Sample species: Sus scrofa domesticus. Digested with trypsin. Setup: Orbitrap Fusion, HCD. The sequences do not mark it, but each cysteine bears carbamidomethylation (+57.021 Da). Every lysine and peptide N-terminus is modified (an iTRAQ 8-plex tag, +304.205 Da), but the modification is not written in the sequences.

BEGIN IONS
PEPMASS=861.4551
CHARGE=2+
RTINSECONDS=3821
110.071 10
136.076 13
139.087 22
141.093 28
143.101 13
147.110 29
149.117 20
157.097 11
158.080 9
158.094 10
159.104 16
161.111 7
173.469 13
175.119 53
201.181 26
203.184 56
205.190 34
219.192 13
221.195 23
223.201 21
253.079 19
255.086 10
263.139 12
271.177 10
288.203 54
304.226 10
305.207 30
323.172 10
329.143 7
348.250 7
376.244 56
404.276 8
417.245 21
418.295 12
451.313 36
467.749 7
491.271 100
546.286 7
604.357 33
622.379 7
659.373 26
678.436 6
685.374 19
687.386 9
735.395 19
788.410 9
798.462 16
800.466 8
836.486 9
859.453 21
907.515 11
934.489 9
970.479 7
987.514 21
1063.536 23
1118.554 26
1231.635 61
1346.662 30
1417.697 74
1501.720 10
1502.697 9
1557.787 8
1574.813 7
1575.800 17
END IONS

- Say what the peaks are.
  * 175.12 = y1 +R
* 288.20 = y2 +L
* 417.25 = y3 +E
* 546.29 = y4 +E
* 659.37 = y5 +I
* 788.41 = y6 +E
* 859.45 = y7 +A
* 987.51 = y8 +Q
* 1118.55 = y9 +M
* 1231.64 = y10 +L
* 1346.66 = y11 +N[Deamidated]
* 376.24 = b1 +A
* 491.27 = b2 +N[Deamidated]
* 604.36 = b3 +L
* 735.40 = b4 +M
* 934.49 = b6 +QA
* 1063.54 = b7 +E
* 158.09 = y1-NH3
* 271.18 = y2-NH3
* 970.48 = y8-NH3
* 1417.70 = b10-NH3
* 348.25 = a1
* 329.14 = int QAE

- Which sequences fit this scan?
  AN[Deamidated]LMQAEIEELR [firm]

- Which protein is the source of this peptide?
  Myosin-4 (MYH4, Q9TV62), residues 1680 to 1691; it is shared, with other genes numbering 7.

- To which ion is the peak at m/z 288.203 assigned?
  At m/z 288.203: y2, corresponding to the last 2 residues (LR), charge 1+.

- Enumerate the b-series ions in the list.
  b1, b2, b3, b4, b6 and b7.